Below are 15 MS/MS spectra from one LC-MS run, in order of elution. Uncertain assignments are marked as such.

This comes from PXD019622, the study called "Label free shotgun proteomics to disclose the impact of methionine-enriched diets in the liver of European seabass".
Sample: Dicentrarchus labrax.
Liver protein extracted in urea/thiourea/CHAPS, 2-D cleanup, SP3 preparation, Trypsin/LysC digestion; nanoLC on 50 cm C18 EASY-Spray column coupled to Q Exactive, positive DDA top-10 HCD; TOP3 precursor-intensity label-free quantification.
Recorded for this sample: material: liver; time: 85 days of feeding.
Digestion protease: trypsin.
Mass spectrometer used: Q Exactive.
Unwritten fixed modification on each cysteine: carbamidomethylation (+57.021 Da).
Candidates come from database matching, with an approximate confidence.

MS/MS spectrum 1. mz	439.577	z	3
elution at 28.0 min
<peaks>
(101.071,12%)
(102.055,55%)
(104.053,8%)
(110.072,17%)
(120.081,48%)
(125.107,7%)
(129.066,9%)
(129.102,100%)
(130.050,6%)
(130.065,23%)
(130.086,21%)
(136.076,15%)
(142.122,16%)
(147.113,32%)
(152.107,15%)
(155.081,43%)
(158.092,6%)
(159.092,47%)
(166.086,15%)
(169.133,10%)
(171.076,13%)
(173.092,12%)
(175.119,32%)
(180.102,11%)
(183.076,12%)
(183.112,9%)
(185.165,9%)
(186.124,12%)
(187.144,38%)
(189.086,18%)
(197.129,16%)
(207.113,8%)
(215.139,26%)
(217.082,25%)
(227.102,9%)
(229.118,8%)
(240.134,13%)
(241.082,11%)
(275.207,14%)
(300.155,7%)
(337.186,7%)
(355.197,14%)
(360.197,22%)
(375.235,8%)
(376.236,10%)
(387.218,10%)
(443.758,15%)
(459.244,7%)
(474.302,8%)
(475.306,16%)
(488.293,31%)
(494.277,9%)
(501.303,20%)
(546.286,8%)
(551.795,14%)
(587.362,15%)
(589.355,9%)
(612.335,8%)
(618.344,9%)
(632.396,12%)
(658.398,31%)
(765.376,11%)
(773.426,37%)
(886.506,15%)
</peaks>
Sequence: not identified

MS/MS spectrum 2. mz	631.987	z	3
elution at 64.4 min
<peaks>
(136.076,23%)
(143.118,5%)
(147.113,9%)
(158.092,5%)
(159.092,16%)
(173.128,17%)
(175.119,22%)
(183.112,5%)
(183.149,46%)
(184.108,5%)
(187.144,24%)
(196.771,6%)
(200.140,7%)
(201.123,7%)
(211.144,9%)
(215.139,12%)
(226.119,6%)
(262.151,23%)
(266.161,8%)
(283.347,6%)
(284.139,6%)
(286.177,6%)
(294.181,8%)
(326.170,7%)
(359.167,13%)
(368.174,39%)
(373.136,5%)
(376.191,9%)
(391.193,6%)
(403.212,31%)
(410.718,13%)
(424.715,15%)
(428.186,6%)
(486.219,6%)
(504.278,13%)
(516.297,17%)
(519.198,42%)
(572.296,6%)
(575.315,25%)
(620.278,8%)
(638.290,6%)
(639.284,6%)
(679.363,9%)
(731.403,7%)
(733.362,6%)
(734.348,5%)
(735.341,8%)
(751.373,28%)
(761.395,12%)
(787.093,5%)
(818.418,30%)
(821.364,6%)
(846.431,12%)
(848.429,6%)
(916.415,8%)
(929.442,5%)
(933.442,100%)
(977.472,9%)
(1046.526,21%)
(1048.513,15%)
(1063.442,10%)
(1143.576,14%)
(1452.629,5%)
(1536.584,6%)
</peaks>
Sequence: no confident match

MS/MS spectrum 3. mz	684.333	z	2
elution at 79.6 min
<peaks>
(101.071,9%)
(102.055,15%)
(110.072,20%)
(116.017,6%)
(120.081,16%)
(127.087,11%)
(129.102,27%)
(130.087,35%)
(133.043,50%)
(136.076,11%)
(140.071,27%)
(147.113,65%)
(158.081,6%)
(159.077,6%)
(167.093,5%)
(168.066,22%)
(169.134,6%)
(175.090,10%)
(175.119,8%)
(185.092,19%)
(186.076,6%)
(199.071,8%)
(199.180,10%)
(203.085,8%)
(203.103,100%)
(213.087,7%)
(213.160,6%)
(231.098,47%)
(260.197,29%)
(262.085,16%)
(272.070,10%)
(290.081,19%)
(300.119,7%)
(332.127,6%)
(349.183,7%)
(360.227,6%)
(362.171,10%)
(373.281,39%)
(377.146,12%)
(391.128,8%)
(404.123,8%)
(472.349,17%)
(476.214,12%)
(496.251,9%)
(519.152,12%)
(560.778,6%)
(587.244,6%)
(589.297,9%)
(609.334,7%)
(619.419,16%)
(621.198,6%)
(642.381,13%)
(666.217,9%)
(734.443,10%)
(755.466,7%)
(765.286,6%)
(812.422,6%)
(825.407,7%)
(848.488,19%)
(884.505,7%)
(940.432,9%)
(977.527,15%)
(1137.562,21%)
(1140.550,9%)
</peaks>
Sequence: unknown

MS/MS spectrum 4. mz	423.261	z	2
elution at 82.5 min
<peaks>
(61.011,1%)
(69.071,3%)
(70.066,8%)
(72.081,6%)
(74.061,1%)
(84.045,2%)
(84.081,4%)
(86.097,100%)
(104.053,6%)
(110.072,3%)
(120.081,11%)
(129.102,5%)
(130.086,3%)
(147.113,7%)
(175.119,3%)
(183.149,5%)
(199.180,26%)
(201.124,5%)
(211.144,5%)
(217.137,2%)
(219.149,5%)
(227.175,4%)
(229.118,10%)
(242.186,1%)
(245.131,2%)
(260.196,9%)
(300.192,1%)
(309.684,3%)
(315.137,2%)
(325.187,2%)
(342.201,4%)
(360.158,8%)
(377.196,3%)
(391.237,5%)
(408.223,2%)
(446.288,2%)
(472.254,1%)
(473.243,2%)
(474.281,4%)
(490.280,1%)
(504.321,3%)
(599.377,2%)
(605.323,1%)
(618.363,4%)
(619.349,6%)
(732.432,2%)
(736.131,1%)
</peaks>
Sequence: IIVEMIK, 70%; alternatively LLDIFPK, 10%
Annotated peaks under the best match: 72.081 [imm. V]; 84.045 [imm. E-H2O]; 84.081 [imm. K-NH3]; 86.097 [imm. L/I]; 104.053 [imm. M]; 129.102 [y1-H2O]; 130.086 [y1-NH3]; 147.113 [y1]; 199.180 [a2]; 201.124 [int(VE-CO)]; 217.137 [int(MI-CO)]; 227.175 [b2]; 229.118 [int(VE)]; 242.186 [y2-H2O]; 245.131 [int(MI)]; 260.196 [y2]; 342.201 [int(IVE)]; 360.158 [int(VEM)]; 391.237 [y3]; 473.243 [int(IVEM)]; 619.349 [y5]; 732.432 [y6]

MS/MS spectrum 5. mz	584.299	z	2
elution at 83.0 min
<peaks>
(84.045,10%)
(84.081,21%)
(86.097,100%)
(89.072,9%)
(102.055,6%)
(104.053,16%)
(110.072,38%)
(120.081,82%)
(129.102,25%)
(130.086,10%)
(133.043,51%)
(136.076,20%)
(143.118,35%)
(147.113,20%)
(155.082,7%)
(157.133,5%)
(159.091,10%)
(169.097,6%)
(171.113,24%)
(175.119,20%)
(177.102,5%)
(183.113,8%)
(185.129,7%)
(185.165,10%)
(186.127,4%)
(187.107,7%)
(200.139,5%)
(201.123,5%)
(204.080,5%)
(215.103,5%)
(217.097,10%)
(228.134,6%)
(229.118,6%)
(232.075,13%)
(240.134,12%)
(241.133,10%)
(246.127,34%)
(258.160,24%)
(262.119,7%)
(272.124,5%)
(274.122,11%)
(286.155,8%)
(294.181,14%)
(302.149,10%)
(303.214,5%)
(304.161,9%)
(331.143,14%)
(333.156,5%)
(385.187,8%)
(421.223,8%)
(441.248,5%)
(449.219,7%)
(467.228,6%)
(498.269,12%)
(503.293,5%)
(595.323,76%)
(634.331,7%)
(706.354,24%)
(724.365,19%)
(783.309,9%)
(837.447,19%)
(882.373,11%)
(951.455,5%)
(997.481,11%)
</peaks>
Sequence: no peptide assigned

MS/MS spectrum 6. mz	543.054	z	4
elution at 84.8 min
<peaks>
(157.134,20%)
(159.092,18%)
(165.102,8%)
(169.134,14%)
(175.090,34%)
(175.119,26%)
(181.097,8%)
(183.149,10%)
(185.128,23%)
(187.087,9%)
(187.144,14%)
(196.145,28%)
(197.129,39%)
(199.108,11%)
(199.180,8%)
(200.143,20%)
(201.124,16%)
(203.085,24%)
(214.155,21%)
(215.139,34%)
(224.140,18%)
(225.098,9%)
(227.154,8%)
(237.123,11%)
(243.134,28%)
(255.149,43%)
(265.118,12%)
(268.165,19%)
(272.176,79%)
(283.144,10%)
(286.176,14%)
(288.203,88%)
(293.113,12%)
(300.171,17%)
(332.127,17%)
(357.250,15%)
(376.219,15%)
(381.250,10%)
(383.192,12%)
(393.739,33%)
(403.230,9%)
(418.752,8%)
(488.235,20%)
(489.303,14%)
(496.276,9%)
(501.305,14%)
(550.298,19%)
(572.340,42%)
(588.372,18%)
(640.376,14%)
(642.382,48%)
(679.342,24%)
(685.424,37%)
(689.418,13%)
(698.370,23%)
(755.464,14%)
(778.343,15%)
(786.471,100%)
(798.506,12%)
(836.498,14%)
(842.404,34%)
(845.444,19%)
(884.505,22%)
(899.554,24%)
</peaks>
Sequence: none found
Some peaks fit a peptide that may have been co-isolated: ALTLIAGSPLK, charge 2, m/z 542.34; its peaks: 185.128 [b2]; 286.176 [b3]; 357.250 [y3]; 501.305 [y5]; 572.340 [y6]; 685.424 [y7]; 798.506 [y8]; 899.554 [y9]

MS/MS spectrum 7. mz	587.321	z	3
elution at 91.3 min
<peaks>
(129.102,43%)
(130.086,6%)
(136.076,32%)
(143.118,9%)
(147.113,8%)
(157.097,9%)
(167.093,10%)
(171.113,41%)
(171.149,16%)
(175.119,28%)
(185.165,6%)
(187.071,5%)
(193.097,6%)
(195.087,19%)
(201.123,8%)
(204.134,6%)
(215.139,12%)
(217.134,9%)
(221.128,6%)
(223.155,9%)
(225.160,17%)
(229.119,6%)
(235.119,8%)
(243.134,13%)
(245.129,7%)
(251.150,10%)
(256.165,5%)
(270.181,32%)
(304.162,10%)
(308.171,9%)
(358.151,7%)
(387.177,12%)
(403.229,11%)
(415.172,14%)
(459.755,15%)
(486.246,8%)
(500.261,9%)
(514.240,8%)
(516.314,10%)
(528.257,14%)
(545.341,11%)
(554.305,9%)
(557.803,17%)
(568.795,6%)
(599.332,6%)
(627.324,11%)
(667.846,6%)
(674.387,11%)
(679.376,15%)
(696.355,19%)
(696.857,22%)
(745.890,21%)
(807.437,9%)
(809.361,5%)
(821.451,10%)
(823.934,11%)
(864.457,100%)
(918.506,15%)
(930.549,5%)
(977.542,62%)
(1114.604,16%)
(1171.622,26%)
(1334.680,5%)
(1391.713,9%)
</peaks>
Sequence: not identified

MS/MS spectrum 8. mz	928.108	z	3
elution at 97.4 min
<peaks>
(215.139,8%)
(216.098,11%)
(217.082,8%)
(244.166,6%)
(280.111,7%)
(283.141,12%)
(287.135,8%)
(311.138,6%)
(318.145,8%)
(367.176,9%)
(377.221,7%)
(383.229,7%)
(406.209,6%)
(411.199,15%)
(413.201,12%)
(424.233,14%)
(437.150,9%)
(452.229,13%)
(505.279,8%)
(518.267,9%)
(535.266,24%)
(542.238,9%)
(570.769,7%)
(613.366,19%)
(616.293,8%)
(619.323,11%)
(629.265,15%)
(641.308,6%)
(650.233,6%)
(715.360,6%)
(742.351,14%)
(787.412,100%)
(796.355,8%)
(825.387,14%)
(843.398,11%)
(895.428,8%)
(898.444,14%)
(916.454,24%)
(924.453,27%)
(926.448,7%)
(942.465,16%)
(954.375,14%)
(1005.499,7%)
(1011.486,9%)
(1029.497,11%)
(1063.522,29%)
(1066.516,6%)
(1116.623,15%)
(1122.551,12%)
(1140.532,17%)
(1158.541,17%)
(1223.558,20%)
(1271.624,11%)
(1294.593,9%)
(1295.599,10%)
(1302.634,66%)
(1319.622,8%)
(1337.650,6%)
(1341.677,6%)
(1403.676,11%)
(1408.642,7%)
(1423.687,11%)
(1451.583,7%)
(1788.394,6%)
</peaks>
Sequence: unknown

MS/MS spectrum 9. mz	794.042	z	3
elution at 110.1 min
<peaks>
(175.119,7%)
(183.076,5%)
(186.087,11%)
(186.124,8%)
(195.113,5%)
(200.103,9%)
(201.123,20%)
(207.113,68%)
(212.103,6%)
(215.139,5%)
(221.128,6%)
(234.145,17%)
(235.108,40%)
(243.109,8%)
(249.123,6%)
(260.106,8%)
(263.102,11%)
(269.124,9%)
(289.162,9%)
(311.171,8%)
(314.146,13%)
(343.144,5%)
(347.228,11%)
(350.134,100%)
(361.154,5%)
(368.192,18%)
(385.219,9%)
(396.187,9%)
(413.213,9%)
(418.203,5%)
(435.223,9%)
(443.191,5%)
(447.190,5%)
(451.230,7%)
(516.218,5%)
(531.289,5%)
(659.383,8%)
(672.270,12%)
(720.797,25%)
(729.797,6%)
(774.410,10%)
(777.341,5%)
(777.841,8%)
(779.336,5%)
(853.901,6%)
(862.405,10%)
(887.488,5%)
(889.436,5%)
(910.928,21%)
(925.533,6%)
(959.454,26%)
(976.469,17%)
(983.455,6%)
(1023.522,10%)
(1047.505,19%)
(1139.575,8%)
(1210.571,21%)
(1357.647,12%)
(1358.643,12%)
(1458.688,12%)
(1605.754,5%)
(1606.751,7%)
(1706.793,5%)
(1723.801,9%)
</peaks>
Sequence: unknown

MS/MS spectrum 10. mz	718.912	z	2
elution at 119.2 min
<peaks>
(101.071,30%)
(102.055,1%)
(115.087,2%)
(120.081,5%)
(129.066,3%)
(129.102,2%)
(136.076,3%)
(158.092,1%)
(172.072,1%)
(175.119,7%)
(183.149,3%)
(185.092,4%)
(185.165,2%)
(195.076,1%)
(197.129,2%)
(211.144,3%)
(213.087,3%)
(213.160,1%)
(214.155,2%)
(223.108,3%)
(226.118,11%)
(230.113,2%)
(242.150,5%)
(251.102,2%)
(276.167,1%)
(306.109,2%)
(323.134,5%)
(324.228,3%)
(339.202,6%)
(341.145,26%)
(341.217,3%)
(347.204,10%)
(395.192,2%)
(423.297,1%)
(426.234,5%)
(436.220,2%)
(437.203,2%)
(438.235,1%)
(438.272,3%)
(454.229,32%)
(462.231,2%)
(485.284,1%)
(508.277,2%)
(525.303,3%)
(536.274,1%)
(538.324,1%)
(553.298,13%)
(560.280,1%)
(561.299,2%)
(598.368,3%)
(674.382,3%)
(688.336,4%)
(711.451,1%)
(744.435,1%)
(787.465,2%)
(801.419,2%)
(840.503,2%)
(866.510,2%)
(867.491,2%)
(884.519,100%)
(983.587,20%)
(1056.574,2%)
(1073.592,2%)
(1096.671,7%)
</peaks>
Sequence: no peptide assigned
Some peaks fit a peptide that may have been co-isolated: RVTQILQSPAFKEELESLIQEQQR, charge 4, m/z 718.39; its peaks: 175.119 [y1]; 485.284 [b4]; 560.280 [y4]; 598.368 [b5]; 688.336 [y5]; 711.451 [b6]; 801.419 [y6]

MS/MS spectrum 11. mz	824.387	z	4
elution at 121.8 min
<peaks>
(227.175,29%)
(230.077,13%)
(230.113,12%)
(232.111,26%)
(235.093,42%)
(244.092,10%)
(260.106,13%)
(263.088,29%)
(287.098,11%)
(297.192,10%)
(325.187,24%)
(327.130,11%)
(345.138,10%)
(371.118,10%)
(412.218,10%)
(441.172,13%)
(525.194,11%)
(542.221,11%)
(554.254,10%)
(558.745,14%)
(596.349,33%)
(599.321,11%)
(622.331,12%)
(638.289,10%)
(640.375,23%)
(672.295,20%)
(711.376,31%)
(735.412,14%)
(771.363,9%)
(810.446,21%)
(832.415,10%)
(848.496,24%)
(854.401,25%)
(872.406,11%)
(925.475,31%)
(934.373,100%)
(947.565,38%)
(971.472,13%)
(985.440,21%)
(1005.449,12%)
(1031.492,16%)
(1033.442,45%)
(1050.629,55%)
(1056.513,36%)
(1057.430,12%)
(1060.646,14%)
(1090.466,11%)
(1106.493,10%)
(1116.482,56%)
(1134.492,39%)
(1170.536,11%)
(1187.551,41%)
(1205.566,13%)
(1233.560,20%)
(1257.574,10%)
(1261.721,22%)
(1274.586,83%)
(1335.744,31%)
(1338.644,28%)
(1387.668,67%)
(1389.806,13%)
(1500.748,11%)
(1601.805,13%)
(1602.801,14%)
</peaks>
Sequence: none found

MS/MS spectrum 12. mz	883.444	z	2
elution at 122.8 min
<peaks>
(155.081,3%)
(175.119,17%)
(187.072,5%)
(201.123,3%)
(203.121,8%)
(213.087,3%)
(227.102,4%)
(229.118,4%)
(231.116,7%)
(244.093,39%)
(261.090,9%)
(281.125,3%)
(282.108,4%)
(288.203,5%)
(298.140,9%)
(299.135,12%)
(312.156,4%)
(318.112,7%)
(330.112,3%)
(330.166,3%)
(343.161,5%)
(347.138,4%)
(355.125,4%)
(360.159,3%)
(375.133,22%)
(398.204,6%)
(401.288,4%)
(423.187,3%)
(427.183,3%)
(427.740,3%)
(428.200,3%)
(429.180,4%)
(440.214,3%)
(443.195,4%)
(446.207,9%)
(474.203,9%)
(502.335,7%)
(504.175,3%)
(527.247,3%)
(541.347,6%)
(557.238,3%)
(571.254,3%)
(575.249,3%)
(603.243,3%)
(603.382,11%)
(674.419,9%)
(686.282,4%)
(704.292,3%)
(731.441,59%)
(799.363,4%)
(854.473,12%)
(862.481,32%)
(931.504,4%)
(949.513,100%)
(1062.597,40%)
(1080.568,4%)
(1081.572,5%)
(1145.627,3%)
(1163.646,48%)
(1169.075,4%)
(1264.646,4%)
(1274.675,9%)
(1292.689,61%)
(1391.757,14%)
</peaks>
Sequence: unidentified

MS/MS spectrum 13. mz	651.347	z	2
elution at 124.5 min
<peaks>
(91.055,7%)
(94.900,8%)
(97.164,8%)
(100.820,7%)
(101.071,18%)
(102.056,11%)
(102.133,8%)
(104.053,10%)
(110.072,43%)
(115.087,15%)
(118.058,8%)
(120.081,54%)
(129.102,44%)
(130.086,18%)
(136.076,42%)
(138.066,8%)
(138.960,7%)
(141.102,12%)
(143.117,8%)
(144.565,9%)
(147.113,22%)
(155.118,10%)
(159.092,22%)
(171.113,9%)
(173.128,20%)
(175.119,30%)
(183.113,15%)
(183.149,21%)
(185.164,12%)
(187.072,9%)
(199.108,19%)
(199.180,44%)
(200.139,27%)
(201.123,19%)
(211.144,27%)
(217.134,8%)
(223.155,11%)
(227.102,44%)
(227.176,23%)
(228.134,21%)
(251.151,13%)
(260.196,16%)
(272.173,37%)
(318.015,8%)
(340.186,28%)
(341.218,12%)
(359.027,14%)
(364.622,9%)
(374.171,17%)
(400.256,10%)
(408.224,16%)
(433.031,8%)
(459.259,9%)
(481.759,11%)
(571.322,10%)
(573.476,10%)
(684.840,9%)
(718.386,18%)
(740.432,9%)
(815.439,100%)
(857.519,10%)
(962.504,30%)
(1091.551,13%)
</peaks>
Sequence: no reliable match

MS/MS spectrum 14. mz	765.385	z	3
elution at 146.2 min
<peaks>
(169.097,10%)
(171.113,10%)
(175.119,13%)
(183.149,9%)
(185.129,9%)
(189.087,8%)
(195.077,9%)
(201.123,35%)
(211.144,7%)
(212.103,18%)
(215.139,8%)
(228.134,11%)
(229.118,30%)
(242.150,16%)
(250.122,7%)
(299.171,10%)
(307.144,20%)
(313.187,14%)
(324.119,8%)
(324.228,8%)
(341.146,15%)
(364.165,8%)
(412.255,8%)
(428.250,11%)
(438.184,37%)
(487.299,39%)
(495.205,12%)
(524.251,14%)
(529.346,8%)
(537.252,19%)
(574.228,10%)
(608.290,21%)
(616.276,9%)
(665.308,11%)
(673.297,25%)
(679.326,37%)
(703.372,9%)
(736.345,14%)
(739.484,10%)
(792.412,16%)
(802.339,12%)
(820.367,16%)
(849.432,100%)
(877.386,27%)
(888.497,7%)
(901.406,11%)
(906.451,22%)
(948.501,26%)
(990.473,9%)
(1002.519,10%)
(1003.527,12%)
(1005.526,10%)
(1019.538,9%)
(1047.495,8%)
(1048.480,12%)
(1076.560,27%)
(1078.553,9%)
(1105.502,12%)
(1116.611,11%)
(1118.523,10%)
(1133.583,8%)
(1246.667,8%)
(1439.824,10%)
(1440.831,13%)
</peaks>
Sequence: none found

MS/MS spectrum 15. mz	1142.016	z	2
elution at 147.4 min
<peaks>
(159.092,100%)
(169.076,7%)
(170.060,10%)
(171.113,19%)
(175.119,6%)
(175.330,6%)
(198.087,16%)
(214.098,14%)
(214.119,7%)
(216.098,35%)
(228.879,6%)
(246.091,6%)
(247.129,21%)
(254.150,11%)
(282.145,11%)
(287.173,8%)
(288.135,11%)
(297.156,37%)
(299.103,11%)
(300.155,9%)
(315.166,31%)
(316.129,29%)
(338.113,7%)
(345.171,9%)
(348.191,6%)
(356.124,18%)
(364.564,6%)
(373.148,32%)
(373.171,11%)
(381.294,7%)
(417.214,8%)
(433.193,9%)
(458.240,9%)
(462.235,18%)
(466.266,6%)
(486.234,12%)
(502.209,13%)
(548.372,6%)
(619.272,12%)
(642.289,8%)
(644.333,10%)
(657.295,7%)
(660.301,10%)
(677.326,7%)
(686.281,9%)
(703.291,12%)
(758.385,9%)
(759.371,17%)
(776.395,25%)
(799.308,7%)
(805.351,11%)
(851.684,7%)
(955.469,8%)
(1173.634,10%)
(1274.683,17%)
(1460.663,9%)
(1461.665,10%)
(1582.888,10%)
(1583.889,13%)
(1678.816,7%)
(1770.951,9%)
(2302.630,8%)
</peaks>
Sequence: unknown